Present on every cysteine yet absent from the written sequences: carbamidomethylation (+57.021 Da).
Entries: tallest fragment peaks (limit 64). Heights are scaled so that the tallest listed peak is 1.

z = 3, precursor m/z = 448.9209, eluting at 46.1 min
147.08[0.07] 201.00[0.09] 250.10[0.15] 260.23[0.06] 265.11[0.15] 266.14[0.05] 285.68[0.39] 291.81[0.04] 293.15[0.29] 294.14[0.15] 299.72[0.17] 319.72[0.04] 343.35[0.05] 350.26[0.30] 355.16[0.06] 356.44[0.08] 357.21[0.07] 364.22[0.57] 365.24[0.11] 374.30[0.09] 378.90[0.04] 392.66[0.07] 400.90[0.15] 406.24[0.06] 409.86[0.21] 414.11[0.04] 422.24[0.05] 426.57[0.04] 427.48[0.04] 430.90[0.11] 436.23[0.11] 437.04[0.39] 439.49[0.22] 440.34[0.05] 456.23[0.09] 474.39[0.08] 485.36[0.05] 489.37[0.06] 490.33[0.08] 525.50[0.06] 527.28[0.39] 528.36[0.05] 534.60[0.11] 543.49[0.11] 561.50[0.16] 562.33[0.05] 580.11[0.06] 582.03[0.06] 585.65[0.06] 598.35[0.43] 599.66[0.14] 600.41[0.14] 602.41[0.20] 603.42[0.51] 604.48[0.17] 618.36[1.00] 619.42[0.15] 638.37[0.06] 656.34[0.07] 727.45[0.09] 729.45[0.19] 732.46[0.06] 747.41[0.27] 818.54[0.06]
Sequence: ADRIAAEGSTLIK [secure]
PTMs: none
Formula: C57H101N17O20
Theoretical neutral mass: 1343.7409 Da
Matched intensity: 48%
Bonds covered: 8 of 12
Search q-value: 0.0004
Protein's organism: Bacillus subtilis
Fragment ions: 147.08 [y(1)], 260.23 [y(2)], 299.72 [b(6)++], 364.22 [b(7)++], 374.30 [y(7)++], 392.66 [b(8)++], 400.90 [y(8)-H2O++], 409.86 [y(8)++], 436.23 [b(9)++ or y(9)-H2O++], 456.23 [b(4)], 474.39 [y(4)], 527.28 [b(5)], 528.36 [b(5) M+1], 543.49 [b(11)++], 561.50 [y(5)], 562.33 [y(5) M+1], 598.35 [b(6)], 618.36 [y(6)], 619.42 [y(6) M+1], 727.45 [b(7)], 729.45 [y(7)-H2O], 747.41 [y(7)], 818.54 [y(8)]

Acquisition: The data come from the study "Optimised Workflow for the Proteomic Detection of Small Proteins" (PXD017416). Source organism: Bacillus subtilis subsp. subtilis str. 168. The sample: strain: 168 trp+; material: cells; extract: Lys-C digest; method: LTQ Orbitrap Elite, CID. Fragmented using CID. Low-resolution MS/MS; allow 0.5 m/z on fragment masses.